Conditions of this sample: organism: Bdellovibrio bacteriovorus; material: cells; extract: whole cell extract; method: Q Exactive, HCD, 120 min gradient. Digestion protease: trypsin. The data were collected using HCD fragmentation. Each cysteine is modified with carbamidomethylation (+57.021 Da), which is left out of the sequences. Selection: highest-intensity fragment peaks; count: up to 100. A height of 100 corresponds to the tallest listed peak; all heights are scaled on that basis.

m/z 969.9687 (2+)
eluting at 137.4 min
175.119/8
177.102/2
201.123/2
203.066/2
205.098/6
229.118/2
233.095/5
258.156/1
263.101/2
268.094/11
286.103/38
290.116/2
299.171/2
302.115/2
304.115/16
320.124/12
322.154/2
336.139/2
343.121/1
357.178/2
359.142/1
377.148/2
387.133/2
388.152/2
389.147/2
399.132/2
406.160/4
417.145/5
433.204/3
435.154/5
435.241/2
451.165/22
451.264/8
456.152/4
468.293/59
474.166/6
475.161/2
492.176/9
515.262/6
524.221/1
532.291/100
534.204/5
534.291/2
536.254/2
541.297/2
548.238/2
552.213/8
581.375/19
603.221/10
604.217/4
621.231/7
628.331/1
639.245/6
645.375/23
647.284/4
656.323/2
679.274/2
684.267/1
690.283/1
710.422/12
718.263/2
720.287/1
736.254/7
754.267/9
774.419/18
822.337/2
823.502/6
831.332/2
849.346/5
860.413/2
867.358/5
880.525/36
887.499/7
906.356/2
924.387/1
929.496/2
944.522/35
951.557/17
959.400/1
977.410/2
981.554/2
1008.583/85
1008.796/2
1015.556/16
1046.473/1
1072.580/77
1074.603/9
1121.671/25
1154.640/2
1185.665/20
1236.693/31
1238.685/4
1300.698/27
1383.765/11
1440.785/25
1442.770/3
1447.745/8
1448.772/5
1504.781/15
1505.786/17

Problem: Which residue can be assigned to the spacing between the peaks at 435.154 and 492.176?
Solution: The separation is 57.022, consistent with glycine (G) at residue mass 57.021.

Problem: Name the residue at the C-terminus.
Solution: Arginine, written R.

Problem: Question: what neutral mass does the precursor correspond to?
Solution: 1937.923 Da, where the mass equals 2 times (m/z − 1.00728).

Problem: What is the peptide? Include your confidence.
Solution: DSTMGFDIGAGLEIPLM[Oxidation]R
Confidence: confident

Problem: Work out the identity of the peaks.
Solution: y1+ +R 175.12, y2+ +M[Oxidation] 322.15, y3+ +L 435.24, y4+ +P 532.29, y5+ +I 645.38, y6+ +E 774.42, y7+ +L 887.50, y8+ +G 944.52, y9+ +A 1015.56, y10+ +G 1072.58, y11+ +I 1185.67, y12+ +D 1300.70, y13+ +F 1447.75, y14+ +G 1504.78, b2+ +DS 203.07, b3+ +T 304.12, b4+ +M 435.15, b5+ +G 492.18, b6+ +F 639.25, b7+ +D 754.27, b8+ +I 867.36, y2-CH4SO+ 258.16, y4-CH4SO+ 468.29, y4-NH3+ 515.26, y5-CH4SO+ 581.38, y6-CH4SO+ 710.42, y7-CH4SO+ 823.50, y8-CH4SO+ 880.53, y9-CH4SO+ 951.56, y10-CH4SO+ 1008.58, y11-CH4SO+ 1121.67, y12-CH4SO+ 1236.69, y13-CH4SO+ 1383.77, y14-CH4SO+ 1440.79, b3-H2O+ 286.10, b4-H2O+ 417.15, b5-H2O+ 474.17, b6-H2O+ 621.23, b7-H2O+ 736.25, b8-H2O+ 849.35, b9-H2O+ 906.36, b10-H2O+ 977.41, int(GF-CO) 177.10, int(DI-CO) 201.12, int(GF) 205.10, int(DI) 229.12, int(TM) 233.10, int(FD) 263.10, int(TMG) 290.12, int(IGAG) 299.17, int(GFD) 320.12, int(MGF) 336.14, int(DIGA) 357.18, int(STMG) 377.15, int(MGFD) 451.17, y14+ isotope 1505.79

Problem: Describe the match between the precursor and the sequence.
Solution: Error in ppm: +0.1 (calculated m/z 969.9686).

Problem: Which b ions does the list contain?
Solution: b2, b3, b4, b5, b6, b7 and b8.

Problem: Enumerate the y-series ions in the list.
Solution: y1, y2, y3, y4, y5, y6, y7, y8, y9, y10, y11, y12, y13 and y14.

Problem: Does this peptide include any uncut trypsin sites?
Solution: None.